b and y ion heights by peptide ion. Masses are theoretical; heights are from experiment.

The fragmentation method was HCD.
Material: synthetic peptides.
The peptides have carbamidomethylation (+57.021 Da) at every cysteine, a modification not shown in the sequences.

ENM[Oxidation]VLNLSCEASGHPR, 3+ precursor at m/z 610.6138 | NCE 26
  670.822 (100) <y(12)²⁺>
  614.280 (81) <y(11)²⁺>
  272.172 (42) <y(2)>
  720.357 (39) <y(13)²⁺>
  500.717 (29) <y(9)²⁺>
  557.259 (26) <y(10)²⁺>
  1000.427 (23) <y(9)>
  793.874 (20) <y(14)²⁺>
  753.364 (17) <y(7)>
  624.321 (16) <y(6)>
  913.394 (16) <y(8)>
  391.128 (16) <b(3)>
  175.119 (14) <y(1)>
  457.201 (14) <y(8)²⁺>
  466.252 (9) <y(4)>
  717.324 (8) <b(6)>

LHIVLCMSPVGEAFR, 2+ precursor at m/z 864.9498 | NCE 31
  251.150 (100) <b(2)>
  364.234 (70) <b(3)>
  1153.513 (50) <y(10)>
  1266.597 (41) <y(11)>
  1365.665 (37) <y(12)>
  463.303 (28) <b(4)>
  1478.749 (26) <y(13)>
  862.442 (22) <y(8)>
  993.482 (19) <y(9)>
  775.410 (16) <y(7)>
  576.387 (12) <b(5)>
  175.119 (9) <y(1)>
  736.417 (7) <b(6)>
  808.408 (7) <y(14)²⁺>
  393.224 (6) <y(3)>
  867.458 (5) <b(7)>
  954.490 (3) <b(8)>
  579.289 (2) <y(5)>
  1336.675 (2) <b(12)>

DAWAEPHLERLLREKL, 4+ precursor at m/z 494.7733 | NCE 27
  597.341 (100) <y(14)³⁺>
  535.314 (81) <y(13)³⁺>
  468.621 (71) <y(11)³⁺>
  702.428 (58) <y(11)²⁺>
  187.071 (27) <b(2)>
  132.102 (25) <y(1)>
  766.949 (22) <y(12)²⁺>
  802.468 (21) <y(13)²⁺>
  585.372 (8) <y(9)²⁺>
  373.151 (7) <b(3)>
  653.901 (5) <y(10)²⁺>
  511.635 (5) <y(12)³⁺>
  436.270 (3) <y(10)³⁺>
  621.020 (2) <y(15)³⁺>
  444.188 (2) <b(4)>

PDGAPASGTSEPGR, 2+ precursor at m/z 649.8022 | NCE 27
  958.459 (100) <y(10)>
  341.146 (63) <b(4)>
  479.733 (25) <y(10)²⁺>
  270.108 (16) <b(3)>
  790.369 (14) <y(8)>
  1086.517 (11) <y(12)>
  329.193 (9) <y(3)>
  213.087 (8) <b(2)>
  861.406 (8) <y(9)>
  703.337 (7) <y(7)>
  509.235 (6) <b(6)>
  970.411 (5) <b(11)>
  1201.544 (5) <y(13)>

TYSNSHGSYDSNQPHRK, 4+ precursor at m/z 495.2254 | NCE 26
  571.928 (100) <y(15)³⁺>
  626.282 (22) <y(16)³⁺>
  537.326 (11) <y(4)>
  265.118 (10) <b(2)>
  644.805 (9) <y(11)²⁺>
  433.733 (7) <y(7)²⁺>
  756.851 (5) <y(13)²⁺>
  713.335 (4) <y(12)²⁺>
  542.917 (4) <y(14)³⁺>
  269.166 (4) <y(4)²⁺>
  504.903 (3) <y(13)³⁺>

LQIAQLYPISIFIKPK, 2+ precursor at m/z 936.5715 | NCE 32
  242.150 (100) <b(2)>
  1042.666 (72) <y(9)>
  1205.729 (49) <y(10)>
  355.234 (34) <b(3)>
  426.271 (24) <b(4)>
  1517.909 (21) <y(13)>
  1318.813 (21) <y(11)>
  372.261 (20) <y(3)>
  244.166 (19) <y(2)>
  554.330 (15) <b(5)>
  1446.872 (14) <y(12)>
  632.413 (13) <y(5)>
  667.414 (10) <b(6)>
  1630.993 (10) <y(14)>
  832.529 (7) <y(7)>
  830.477 (5) <b(7)>
  485.345 (5) <y(4)>
  147.113 (3) <y(1)>
  816.000 (3) <y(14)²⁺>
  745.497 (2) <y(6)>
  603.368 (2) <y(10)²⁺>
  521.837 (2) <y(9)²⁺>
  759.458 (2) <y(13)²⁺>
  945.613 (2) <y(8)>

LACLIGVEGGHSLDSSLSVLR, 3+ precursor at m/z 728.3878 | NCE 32
  855.430 (100) <b(17)²⁺>
  806.918 (57) <y(16)²⁺>
  185.128 (38) <b(2)>
  345.159 (37) <b(3)>
  863.460 (33) <y(17)²⁺>
  175.119 (28) <y(1)>
  728.873 (26) <y(14)²⁺>
  1076.595 (16) <y(10)>
  664.352 (14) <y(13)²⁺>
  458.243 (11) <b(4)>
  1000.018 (10) <y(19)²⁺>
  920.002 (10) <y(18)²⁺>
  778.407 (10) <y(15)²⁺>
  761.452 (9) <y(7)>
  876.479 (8) <y(8)>
  607.330 (7) <y(11)²⁺>
  989.563 (6) <y(9)>
  1213.654 (6) <y(11)>
  635.841 (5) <y(12)²⁺>
  288.203 (4) <y(2)>
  474.303 (4) <y(4)>